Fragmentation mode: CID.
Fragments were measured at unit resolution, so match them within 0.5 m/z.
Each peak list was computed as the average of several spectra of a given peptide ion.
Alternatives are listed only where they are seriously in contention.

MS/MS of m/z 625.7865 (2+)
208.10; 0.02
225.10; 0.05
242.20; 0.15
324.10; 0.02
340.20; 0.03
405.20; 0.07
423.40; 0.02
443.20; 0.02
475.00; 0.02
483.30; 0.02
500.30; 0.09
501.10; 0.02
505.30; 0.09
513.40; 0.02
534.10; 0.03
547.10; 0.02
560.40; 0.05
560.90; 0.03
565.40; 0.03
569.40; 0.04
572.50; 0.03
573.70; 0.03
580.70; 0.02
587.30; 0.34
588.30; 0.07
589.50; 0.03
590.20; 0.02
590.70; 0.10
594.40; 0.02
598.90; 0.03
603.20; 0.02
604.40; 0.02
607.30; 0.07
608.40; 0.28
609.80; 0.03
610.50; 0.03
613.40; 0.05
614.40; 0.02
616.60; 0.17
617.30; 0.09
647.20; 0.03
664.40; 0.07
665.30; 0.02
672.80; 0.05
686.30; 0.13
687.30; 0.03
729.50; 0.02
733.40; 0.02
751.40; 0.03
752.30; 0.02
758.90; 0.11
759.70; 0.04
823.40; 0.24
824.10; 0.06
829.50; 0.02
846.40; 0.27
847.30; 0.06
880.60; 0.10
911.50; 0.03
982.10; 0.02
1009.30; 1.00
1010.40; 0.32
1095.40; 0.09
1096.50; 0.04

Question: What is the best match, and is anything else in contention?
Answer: LQYC(+57.02)VSC(+57.02)AIH - 0.99

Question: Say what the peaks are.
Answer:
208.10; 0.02 [?]
225.10; 0.05 [b2-NH3+]
242.20; 0.15 [b2+]
324.10; 0.02 [?]
340.20; 0.03 [y3+]
405.20; 0.07 [b3+]
423.40; 0.02 [?]
443.20; 0.02 [?]
475.00; 0.02 [?]
483.30; 0.02 [?]
500.30; 0.09 [y4+]
501.10; 0.02 [y4+ isotope]
505.30; 0.09 [y8++]
513.40; 0.02 [?]
534.10; 0.03 [?]
547.10; 0.02 [?]
560.40; 0.05 [?]
560.90; 0.03 [?]
565.40; 0.03 [b4+]
569.40; 0.04 [?]
572.50; 0.03 [?]
573.70; 0.03 [?]
580.70; 0.02 [?]
587.30; 0.34 [y5+]
588.30; 0.07 [y5+ isotope]
589.50; 0.03 [?]
590.20; 0.02 [?]
590.70; 0.10 [?]
594.40; 0.02 [?]
598.90; 0.03 [?]
603.20; 0.02 [?]
604.40; 0.02 [?]
607.30; 0.07 [?]
608.40; 0.28 [?]
609.80; 0.03 [?]
610.50; 0.03 [?]
613.40; 0.05 [?]
614.40; 0.02 [?]
616.60; 0.17 [precursor-H2O++]
617.30; 0.09 [?]
647.20; 0.03 [?]
664.40; 0.07 [b5+]
665.30; 0.02 [b5+ isotope]
672.80; 0.05 [?]
686.30; 0.13 [y6+]
687.30; 0.03 [y6+ isotope]
729.50; 0.02 [?]
733.40; 0.02 [b6-H2O+]
751.40; 0.03 [b6+]
752.30; 0.02 [b6+ isotope]
758.90; 0.11 [?]
759.70; 0.04 [?]
823.40; 0.24 [?]
824.10; 0.06 [?]
829.50; 0.02 [?]
846.40; 0.27 [y7+]
847.30; 0.06 [y7+ isotope]
880.60; 0.10 [?]
911.50; 0.03 [b7+]
982.10; 0.02 [?]
1009.30; 1.00 [y8+]
1010.40; 0.32 [y8+ isotope]
1095.40; 0.09 [b9+]
1096.50; 0.04 [b9+ isotope]

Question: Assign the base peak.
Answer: m/z 1009.30 is identified as y8+, representing the last 8 residues (YCVSCAIH), charge 1+.

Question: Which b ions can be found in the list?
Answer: b2, b3, b4, b5, b6, b7 and b9.

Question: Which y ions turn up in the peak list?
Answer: y3, y4, y5, y6, y7 and y8.